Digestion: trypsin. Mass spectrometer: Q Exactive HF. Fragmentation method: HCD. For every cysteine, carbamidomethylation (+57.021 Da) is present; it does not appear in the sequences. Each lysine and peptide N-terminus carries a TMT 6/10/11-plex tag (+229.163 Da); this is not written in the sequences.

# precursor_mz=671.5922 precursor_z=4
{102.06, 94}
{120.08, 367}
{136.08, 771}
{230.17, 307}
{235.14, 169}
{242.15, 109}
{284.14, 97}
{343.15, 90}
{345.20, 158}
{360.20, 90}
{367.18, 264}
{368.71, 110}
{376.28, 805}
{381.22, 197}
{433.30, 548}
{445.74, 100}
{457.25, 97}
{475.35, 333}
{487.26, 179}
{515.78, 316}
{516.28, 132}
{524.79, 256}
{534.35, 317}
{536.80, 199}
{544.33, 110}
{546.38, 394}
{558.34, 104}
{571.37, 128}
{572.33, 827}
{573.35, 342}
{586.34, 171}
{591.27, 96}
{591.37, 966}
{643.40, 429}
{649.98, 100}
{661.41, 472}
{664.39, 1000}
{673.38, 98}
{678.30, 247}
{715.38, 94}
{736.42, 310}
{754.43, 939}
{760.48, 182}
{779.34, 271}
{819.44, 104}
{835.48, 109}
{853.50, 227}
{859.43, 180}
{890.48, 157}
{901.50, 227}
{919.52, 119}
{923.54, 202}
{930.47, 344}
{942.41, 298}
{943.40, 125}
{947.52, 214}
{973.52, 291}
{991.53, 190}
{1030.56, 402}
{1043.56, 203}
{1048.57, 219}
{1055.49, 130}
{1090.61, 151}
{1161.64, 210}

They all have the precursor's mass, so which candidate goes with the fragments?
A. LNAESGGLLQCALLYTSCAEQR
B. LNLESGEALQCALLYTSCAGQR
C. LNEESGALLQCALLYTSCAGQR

C, LNEESGALLQCALLYTSCAGQR. Counting the matched b and y ions gives 0 for A, 7 for B and 11 for C.

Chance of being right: 99%
Explained peaks: [(102.06, "E immonium"), (136.08, "Y immonium"), (230.17, "tag ion"), (360.20, "y3"), (558.34, "a3"), (586.34, "b3"), (591.27, "y5"), (678.30, "y6"), (715.38, "b4"), (779.34, "y7"), (859.43, "b6"), (930.47, "b7"), (942.41, "y8"), (1043.56, "b8"), (1055.49, "y9")]